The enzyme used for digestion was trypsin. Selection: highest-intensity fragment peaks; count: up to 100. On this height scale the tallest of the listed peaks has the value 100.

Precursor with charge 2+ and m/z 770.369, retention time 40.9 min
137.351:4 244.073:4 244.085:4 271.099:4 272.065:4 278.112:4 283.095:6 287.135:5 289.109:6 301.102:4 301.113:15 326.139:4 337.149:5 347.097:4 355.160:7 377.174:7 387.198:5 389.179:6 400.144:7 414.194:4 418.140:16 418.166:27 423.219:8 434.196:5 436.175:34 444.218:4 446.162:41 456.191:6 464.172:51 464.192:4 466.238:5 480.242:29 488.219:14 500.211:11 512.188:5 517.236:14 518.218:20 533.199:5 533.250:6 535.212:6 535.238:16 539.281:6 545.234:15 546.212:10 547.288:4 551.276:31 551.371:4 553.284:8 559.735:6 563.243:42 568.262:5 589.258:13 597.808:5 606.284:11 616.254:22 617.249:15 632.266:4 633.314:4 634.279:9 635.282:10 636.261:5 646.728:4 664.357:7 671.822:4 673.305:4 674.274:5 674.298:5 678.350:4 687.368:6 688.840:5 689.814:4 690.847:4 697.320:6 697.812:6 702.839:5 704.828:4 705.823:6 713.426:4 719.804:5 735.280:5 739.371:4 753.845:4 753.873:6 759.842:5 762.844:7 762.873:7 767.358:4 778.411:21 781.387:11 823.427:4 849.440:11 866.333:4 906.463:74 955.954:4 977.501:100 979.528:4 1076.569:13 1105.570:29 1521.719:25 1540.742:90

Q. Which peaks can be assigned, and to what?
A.
  423.219 y3
  480.242 y4
  551.276 y5
  664.357 y6
  778.411 y7
  849.440 y8
  906.463 y9
  977.501 y10
  1076.569 y11
  301.113 b3
  464.172 b4
  563.243 b5
  634.279 b6
  446.162 b4-H2O
  545.234 b5-H2O
  546.212 b5-NH3
  617.249 b6-NH3
  674.274 b7-NH3
  606.284 a6
  278.112 internal-NY

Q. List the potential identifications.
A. EGNYVAGANIAGFEK, probability 0.99

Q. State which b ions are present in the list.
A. b3, b4, b5 and b6.